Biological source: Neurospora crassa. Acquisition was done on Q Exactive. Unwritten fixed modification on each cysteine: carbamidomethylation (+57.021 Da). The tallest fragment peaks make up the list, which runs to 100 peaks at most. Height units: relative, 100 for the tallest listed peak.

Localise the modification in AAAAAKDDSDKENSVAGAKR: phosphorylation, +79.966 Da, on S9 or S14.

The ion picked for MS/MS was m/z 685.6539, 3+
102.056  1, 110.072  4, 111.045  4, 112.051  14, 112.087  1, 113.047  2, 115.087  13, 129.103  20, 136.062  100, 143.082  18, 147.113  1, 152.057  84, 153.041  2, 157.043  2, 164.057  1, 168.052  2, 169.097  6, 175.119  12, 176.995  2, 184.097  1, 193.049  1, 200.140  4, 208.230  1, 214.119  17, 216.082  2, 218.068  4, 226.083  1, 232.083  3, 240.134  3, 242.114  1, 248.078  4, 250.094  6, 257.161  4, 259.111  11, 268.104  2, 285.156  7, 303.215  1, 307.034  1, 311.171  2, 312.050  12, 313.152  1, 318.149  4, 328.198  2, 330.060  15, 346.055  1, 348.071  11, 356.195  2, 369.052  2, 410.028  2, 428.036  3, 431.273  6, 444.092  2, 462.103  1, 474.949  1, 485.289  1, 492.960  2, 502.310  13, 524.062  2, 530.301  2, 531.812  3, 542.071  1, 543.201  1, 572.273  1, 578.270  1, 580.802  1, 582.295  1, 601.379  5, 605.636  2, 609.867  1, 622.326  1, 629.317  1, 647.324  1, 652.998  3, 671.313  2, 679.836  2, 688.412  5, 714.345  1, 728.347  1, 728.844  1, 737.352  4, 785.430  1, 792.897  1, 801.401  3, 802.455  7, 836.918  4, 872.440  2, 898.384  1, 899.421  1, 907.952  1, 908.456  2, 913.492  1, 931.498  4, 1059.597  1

Answer: S9 (AAAAAKDDS[+79.9663]DKENSVAGAKR). S9, not S14, is consistent with y7 at 688.412, y8 at 802.455 and y9 at 931.498.

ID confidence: 99%
Fragment matches:
m/z 102.056: immonium E
m/z 112.087: immonium R-NH3
m/z 115.087: a2
m/z 143.082: b2
m/z 175.119: y1
m/z 214.119: b3
m/z 257.161: a4
m/z 285.156: b4
m/z 303.215: y2
m/z 328.198: a5
m/z 356.195: b5
m/z 431.273: y4
m/z 485.289: y5-NH3
m/z 502.310: y5
m/z 530.301: y10++
m/z 578.270: b12-H3PO4++
m/z 582.295: b7-NH3
m/z 601.379: y6
m/z 622.326: y12-H3PO4++
m/z 652.998: precursor-H3PO4+++
m/z 671.313: y12++
m/z 679.836: y13-H3PO4++
m/z 688.412: y7
m/z 714.345: b8
m/z 728.347: b15-H3PO4++
m/z 728.844: b15-H3PO4++ iso1
m/z 737.352: y14-H3PO4++
m/z 785.430: y8-NH3
m/z 801.401: y15-H3PO4++
m/z 802.455: y8
m/z 836.918: y16-H3PO4++
m/z 872.440: y17-H3PO4++
m/z 898.384: b10-H3PO4
m/z 907.952: y18-H3PO4++
m/z 908.456: y18-H3PO4++ iso1
m/z 913.492: y9-H2O
m/z 931.498: y9
m/z 1059.597: y10